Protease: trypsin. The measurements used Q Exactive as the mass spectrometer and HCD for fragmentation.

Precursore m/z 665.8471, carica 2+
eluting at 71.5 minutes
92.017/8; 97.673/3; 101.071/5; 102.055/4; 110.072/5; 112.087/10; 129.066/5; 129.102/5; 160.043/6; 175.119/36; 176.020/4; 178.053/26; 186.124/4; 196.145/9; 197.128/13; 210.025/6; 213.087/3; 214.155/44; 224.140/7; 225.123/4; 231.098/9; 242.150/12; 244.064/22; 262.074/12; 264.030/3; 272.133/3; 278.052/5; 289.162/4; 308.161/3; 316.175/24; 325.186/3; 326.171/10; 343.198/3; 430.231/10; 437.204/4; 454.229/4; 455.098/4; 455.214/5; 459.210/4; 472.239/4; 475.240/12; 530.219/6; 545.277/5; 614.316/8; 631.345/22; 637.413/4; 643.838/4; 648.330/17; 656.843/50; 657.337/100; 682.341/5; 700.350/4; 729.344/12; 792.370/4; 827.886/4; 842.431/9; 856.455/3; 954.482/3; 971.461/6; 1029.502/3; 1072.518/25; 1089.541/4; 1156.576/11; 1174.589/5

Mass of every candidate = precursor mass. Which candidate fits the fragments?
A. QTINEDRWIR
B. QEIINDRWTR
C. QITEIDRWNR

Candidate C: QITEIDRWNR. In terms of matched b and y ions, the counts are 3 for A, 2 for B and 13 for C.

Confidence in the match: 99%
Annotated peaks: a1 (101.07), imm(E) (102.06), imm(R-NH3) (112.09), y1 (175.12), internal-TE-H2O (213.09), a2 (214.16), b2-H2O (224.14), b2-NH3 (225.12), internal-TE (231.10), b2 (242.15), y2-NH3 (272.13), y2 (289.16), b3-H2O (325.19), b3-NH3 (326.17), b3 (343.20), y6^2 (430.23), b4-H2O (454.23), b4-NH3 (455.21), internal-TEID (459.21), b4 (472.24), y3 (475.24), y8^2 (545.28), y4-NH3 (614.32), y4 (631.35), precursor-H2O^2 (656.84), precursor-NH3^2 (657.34), b6-H2O (682.34), b6 (700.35), y5-NH3 (729.34), y6-NH3 (842.43), b7 (856.46), y7-NH3 (971.46), y8-NH3 (1072.52), y8 (1089.54), b9 (1156.58)